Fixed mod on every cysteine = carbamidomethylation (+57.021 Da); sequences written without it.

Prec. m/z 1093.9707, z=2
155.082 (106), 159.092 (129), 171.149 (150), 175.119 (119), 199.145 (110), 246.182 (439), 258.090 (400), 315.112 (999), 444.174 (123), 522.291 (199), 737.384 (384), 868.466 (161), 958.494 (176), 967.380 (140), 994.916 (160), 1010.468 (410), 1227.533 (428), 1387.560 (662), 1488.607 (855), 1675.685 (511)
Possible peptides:
- VVGPCWTCGCGTDTNFEVK (90%)
Mods: only the fixed ones; Elemental formula: C92H139N25O31S3; Monoisotopic mass: 2185.9231 Da; Mass error: +1.7 ppm; Cleavages seen: 8 of 18; Protein match: Phospholipid scramblase 3 (Plscr3, Q9JIZ9); Species: Mus musculus; Observed mass: 2185.927 Da; Order not fixed by the main ion series: G3-W6, G9-C10, G11-D13, T14-N15, F16-E17, V18-K19
Peak labels:
internal GP	155.082
W immonium	159.092
a2	171.149
b2	199.145
y2	246.182
internal PC	258.090
internal GPC	315.112
internal PCW	444.174
y4	522.291
y6	737.384
y17^2	994.916
y9	1010.468
y11	1227.533
y12	1387.560
y13	1488.607

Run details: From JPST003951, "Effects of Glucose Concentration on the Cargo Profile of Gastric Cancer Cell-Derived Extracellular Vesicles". The origin of the sample is Mus musculus. Sample details: strain: GAN-KP gastric cancer cells; material: extracellular vesicles from conditioned medium. Digestion was done with trypsin. The instrument was Q Exactive.